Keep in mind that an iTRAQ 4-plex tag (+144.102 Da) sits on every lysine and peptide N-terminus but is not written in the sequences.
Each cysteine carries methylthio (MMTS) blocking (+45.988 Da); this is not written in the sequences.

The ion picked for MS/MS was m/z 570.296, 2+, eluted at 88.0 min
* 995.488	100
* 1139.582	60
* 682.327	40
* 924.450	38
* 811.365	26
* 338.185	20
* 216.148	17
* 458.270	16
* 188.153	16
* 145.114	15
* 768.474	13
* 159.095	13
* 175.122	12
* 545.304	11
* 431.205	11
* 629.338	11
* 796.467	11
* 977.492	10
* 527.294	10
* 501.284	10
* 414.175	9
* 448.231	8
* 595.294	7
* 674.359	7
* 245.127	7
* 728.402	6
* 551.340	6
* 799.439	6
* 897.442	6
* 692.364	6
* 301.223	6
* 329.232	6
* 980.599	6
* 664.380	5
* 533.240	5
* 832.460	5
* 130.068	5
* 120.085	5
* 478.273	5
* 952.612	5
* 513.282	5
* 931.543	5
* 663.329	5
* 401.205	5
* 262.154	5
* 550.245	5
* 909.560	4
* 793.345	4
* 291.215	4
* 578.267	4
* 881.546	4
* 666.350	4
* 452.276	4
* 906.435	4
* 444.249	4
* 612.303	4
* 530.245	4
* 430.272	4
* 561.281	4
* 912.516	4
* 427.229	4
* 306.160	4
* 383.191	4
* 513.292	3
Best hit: ALESFWSR [firm, 99%]
PTMs: only the fixed ones; Elemental formula: C50[13C]3H78N13[15N]O14; Share of listed intensity explained: 38%; Bonds covered: 7 of 7; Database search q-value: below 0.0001; Taxon: Acidithiobacillus ferrooxidans
Ion assignments: y1 175.122 | a1 188.153 | b1 216.148 | y2-NH3 245.127 | y2 262.154 | b2 329.232 | a3 430.272 | y3-NH3 431.205 | y3 448.231 | b3 458.270 | b4-H2O 527.294 | b4 545.304 | y4-NH3 578.267 | y4 595.294 | a5 664.380 | b5-H2O 674.359 | y5 682.327 | b5 692.364 | y6 811.365 | y7-H2O 906.435 | y7 924.450

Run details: organism=Acidithiobacillus ferrooxidans ATCC 53993. The proteins were cleaved with trypsin. Spectra were acquired on TripleTOF 5600.